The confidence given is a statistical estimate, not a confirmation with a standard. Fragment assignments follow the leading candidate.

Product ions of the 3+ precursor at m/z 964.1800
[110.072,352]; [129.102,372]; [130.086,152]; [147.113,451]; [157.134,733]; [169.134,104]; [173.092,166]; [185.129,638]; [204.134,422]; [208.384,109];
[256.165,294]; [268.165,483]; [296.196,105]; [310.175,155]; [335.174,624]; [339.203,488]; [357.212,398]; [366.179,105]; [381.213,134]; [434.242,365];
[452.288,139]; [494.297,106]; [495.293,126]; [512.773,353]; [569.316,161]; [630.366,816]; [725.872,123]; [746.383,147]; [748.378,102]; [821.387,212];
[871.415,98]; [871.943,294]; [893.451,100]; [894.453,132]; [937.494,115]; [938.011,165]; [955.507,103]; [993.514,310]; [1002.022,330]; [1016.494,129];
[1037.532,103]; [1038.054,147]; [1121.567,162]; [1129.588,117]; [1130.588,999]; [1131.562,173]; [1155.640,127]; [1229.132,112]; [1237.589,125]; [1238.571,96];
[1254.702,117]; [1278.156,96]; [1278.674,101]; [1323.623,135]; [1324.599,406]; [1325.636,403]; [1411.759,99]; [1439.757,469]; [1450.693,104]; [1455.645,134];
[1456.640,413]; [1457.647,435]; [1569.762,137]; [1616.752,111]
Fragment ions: y(1) (147.113) | y(2) (204.134) | y(3) (335.174) | y(4) (434.242) | y(6) (630.366) | y(10) (1016.494) | y(11) (1129.588) | y(14)(2+) (725.872) | b(17)(2+) (938.011) | b(19)(2+) (1038.054) | b(23)(2+) (1229.132) | b(24)(2+) (1278.674) | y(1)-18 (129.102) | y(1)-17 (130.086) | b(18)-18(2+) (993.514) | internal-PVV (296.196) | imm H (110.072)
Suggested sequence: [Carbamyl]-VTDRNITLSLVANPSHLEAADPVVMGK, probability 35%

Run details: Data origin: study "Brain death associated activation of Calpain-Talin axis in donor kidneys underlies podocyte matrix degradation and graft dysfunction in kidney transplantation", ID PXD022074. The biological material was derived from Homo sapiens. Sample details: run type: fraction series; material: kidney cortex biopsy, pooled; fraction: gel slice 07. The peptides come from proteins digested with trypsin. The data come from Q Exactive HF.